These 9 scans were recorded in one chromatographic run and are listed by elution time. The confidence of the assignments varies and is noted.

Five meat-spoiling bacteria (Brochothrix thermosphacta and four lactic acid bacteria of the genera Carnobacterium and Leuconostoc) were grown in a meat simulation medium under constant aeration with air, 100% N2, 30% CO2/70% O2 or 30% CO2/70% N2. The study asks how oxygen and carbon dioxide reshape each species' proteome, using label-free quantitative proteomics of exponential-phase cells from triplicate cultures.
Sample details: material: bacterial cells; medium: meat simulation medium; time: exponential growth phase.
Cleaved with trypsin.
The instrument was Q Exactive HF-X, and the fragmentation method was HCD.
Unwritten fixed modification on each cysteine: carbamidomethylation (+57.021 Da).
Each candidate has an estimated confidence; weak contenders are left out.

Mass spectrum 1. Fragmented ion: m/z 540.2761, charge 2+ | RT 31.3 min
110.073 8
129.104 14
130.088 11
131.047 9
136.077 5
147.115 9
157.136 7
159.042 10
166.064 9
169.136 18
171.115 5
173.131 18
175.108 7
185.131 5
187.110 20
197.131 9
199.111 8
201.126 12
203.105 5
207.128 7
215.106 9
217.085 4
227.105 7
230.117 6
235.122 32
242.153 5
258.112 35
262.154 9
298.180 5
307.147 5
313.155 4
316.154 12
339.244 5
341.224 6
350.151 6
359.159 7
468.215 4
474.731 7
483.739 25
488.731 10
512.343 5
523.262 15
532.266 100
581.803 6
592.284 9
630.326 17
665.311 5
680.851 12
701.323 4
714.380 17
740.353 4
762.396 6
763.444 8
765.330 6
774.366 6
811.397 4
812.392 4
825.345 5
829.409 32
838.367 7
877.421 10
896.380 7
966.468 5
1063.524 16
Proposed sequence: TTNGIGEVCK via the M+1 peak (55%); else TTN[Deamidated]GIGEVCK (25%)
Deamidation and a 13C precursor both add about 1 Da.
Peak assignments for the leading candidate:
y1-H2O	129.104
y1-NH3	130.088
y5	592.284
y1	147.115
a2	175.108
y7	762.396
b2	203.105
y2	307.147

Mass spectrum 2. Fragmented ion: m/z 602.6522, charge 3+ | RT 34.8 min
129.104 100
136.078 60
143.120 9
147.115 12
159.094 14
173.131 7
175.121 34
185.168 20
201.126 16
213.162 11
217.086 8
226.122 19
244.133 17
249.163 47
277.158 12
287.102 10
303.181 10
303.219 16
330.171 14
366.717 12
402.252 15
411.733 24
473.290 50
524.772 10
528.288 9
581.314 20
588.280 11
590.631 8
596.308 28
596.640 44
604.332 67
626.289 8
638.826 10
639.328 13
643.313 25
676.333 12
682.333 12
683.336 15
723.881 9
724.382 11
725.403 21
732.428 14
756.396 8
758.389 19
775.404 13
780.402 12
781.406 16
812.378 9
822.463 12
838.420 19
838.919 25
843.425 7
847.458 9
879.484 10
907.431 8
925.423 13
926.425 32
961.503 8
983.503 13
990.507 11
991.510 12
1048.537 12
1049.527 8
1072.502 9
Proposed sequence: KDNGIDLSNDKMAVQR via the M+2 peak (99%)
Mods: none
Share of listed intensity explained: 46%
Peak assignments:
y5	604.332
y4	473.290
parent-NH3+++ isotope	596.640
y1	175.121
parent-NH3+++	596.308
y15++ isotope	838.919
b6	643.313
y10++	581.314
b2-H2O	226.122
y15++	838.420
b2	244.133
y3	402.252
y6	732.428
y11++ isotope	639.328
y6++	366.717
y9	1048.537
y13++ isotope	724.382
y9++	524.772
int DNG	287.102
y2	303.181
y11++	638.826
b10	1072.502
y13++	723.881
y7	847.458
b5	528.288
b7	756.396
y8	961.503
b6-NH3	626.289
b8	843.425

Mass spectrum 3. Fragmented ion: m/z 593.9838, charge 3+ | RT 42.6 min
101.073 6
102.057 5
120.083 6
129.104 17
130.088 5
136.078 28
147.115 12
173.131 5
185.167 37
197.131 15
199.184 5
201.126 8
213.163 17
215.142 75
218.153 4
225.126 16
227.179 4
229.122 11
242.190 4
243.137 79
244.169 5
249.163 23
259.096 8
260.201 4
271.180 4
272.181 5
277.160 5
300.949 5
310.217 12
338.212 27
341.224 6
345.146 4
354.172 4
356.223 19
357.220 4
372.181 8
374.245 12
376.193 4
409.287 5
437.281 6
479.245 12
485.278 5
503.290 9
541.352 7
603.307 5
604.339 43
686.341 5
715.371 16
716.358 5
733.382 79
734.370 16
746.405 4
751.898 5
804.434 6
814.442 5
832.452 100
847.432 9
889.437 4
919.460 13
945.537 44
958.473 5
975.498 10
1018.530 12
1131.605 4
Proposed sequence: LYEELLVDGEQTNKK via the M+1 peak (90%)
Mods: none
Share of listed intensity explained: 15%
Peak assignments:
imm. Y	136.078
a2	249.163
y1-H2O	129.104
y8	919.460
y1	147.115
y9	1018.530
y7	804.434
imm. Q	101.073
b2	277.160
y1-NH3	130.088
y13++	751.898
imm. E	102.057
y10	1131.605

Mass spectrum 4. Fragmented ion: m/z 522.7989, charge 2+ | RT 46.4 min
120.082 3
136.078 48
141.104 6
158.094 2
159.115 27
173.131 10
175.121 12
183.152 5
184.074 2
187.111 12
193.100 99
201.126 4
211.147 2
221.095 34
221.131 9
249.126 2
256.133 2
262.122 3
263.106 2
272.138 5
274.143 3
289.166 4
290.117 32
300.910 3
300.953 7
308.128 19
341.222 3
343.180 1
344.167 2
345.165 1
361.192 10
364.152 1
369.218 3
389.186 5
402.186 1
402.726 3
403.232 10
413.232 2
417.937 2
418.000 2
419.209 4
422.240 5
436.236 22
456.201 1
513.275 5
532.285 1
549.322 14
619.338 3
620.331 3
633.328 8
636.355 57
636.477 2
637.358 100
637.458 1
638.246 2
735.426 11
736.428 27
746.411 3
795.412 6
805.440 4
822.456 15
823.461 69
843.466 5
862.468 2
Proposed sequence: SLPLTELDR via the M+1 peak (75%)
Peak assignments:
b7-H2O	736.428
y1	175.121
y3	403.232
a2	173.131
y5	633.328
y7++	422.240
y7	843.466
y2-H2O	272.138
b2	201.126
y6	746.411
y7-H2O++	413.232
y1-NH3	158.094
y4	532.285

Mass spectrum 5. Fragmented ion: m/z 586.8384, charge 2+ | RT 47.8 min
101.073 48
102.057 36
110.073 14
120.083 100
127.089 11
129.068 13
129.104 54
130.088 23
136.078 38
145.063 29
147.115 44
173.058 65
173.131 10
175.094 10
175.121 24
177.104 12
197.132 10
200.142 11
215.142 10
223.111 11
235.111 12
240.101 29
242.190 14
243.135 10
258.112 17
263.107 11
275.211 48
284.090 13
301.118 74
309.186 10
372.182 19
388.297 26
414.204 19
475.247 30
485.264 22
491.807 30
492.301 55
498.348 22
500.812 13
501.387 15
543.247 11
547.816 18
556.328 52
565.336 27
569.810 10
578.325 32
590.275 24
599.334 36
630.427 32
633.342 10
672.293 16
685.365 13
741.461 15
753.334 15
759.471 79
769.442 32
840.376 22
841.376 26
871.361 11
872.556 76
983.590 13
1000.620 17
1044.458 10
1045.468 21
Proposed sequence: [Carbamyl]-EQLEEIIKK (90%)
Mods: carbamylation on the N-terminus
Share of listed intensity explained: 57%
Peak assignments:
y6	759.471
y7	872.556
b2	301.118
b1	173.058
y8-NH3++	492.301
y1-H2O	129.104
y2	275.211
imm. Q	101.073
y1	147.115
imm. E	102.057
parent-NH3++	578.325
y5	630.427
y8-H2O++	491.807
a1	145.063
y3	388.297
y1-NH3	130.088
int LEEI	485.264
int LEE	372.182
b3	414.204
y8	1000.620
b5	672.293
y4	501.387
y6-H2O	741.461
int IK	242.190
y8-NH3	983.590
b2-NH3	284.090
y8++	500.812
b4	543.247
int LE-CO	215.142
int LE	243.135

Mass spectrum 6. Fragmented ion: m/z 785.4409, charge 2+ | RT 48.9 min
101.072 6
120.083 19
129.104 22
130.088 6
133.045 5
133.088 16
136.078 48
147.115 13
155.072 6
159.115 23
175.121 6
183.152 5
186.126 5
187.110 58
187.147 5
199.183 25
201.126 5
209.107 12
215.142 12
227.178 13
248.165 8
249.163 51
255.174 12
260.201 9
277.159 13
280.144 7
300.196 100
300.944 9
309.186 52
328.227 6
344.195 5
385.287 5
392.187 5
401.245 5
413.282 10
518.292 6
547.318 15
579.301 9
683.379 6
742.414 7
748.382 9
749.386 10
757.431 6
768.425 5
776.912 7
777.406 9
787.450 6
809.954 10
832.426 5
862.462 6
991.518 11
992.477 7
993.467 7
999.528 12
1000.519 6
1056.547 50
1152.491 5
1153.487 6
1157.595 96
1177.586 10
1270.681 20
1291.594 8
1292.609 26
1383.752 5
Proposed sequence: SVLITGGNGQ[Ammonia-loss]LGTELK (35%); else SVLITGGN[Ammonia-loss]GQLGTELK (35%)
The doubt is over which residue is modified.
Peak assignments for the leading candidate:
b3	300.196
y12	1157.595
b2	187.110
y11	1056.547
int LI-CO	199.183
a2	159.115
y1-H2O	129.104
y13	1270.681
y5	547.318
int LI	227.178
y1	147.115
y10	999.528
int IT	215.142
b4	413.282
y12++	579.301
y2	260.201
b8	742.414
y1-NH3	130.088
int LIT	328.227
y14-H2O++	683.379
a4	385.287
int IT-CO	187.147

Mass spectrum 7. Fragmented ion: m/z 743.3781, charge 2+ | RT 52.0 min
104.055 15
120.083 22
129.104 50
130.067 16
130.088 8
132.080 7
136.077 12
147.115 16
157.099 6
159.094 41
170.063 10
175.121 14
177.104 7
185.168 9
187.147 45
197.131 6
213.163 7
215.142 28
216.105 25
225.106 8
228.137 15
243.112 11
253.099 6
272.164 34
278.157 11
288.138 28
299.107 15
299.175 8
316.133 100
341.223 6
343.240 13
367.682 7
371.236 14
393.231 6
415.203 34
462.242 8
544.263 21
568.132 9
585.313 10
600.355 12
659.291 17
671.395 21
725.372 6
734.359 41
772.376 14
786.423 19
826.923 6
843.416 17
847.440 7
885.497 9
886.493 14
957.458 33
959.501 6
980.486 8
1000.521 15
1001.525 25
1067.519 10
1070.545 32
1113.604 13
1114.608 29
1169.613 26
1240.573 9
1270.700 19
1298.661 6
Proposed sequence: WEVLNAIDHEMK via the M+1 peak (99%)
Mods: none
Share of listed intensity explained: 50%
Peak assignments:
b2	316.133
y1-H2O	129.104
parent-NH3++	734.359
imm. W	159.094
b3	415.203
y8	957.458
y9	1070.545
a2	288.138
y10	1169.613
y4	544.263
y7	843.416
y5	659.291
y1	147.115
imm. M	104.055
int LN	228.137
y6	772.376
y2	278.157
y10++	585.313
int VL-CO	185.168
y1-NH3	130.088
int LNA	299.175
int VL	213.163
int DH	253.099
y11	1298.661

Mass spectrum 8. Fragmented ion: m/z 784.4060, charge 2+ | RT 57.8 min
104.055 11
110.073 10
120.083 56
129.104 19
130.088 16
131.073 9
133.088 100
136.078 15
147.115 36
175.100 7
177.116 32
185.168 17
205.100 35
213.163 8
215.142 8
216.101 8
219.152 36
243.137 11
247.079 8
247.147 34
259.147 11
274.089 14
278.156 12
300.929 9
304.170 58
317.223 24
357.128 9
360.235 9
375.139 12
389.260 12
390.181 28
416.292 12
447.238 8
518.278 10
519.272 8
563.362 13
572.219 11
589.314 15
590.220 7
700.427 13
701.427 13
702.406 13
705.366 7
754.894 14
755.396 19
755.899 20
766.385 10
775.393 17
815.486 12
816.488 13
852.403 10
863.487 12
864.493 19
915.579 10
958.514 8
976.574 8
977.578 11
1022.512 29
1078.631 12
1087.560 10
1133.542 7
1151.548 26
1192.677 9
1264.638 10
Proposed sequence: FGVIEGLM[Oxidation]TTIHAY (99%)
Mods: oxidation on M8
Share of listed intensity explained: 31%
Termini: one end was not made by the enzyme
Peak assignments:
b3	304.170
imm. F	120.083
b2	205.100
y9	1022.512
y3	390.181
y10	1151.548
parent-H2O++	775.393
imm. Y	136.078
imm. M	104.055
imm. H	110.073
y10-CH4SO	1087.560
y11	1264.638
y7	852.403
y9-CH4SO	958.514
y6	705.366
y10-H2O	1133.542

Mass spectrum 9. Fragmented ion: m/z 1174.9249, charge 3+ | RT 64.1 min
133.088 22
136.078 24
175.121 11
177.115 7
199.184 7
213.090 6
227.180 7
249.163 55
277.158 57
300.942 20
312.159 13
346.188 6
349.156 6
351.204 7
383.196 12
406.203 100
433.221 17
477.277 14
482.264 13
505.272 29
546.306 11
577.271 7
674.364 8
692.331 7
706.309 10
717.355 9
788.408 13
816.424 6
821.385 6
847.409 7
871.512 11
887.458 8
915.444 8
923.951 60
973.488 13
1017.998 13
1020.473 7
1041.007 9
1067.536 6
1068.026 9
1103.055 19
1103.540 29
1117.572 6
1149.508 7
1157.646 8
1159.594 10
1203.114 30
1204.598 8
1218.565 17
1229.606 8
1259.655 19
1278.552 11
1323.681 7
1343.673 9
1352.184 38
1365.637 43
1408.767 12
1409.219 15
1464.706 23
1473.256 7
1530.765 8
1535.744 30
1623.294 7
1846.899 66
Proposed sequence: IYGQDELGQLSLAVNNLSTKVEEAQESTEAER via the M+1 peak (99%)
Mods: none
Share of listed intensity explained: 37%
Peak assignments:
b2	277.158
a2	249.163
y25++	1352.184
y22++	1203.114
imm. Y	136.078
y23++	1259.655
y20++	1103.055
y18++	1017.998
y1	175.121
y11	1278.552
y21++	1159.594
b6	706.309
y25-NH3++	1343.673
b11	1204.598
y28++	1530.765
y6	692.331
b5	577.271
y24++	1323.681
y27++	1473.256
y30++	1623.294
y9	1020.473
y10	1149.508
y15++	847.409
y19++	1067.536
b10	1117.572
y7	821.385
int YGQ	349.156